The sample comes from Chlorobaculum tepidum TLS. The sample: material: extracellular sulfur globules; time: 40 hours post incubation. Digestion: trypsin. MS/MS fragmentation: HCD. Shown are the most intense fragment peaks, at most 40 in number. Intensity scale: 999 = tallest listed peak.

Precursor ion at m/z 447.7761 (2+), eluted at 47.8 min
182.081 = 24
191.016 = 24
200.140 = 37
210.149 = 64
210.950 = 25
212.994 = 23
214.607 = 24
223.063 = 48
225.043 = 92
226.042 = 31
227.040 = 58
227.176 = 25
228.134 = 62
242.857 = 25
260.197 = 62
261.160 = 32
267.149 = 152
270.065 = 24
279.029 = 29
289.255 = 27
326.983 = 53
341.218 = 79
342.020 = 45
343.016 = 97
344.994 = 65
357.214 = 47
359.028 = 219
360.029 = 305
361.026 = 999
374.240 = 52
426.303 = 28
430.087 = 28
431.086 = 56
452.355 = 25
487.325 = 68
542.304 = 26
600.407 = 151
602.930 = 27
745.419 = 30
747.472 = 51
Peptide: FFILNIK
Posterior probability: 99%
Mods: none; Formula: C46H71N9O9; Calculated monoisotopic mass: 893.5375 Da; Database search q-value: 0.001; Protein's organism: Chlorobaculum tepidum; Residues the ladder does not order: I6-K7
Fragment ions:
a2	267.149
y5	600.407
y4	487.325
y2	260.197
y3	374.240
y6	747.472
y3-NH3	357.214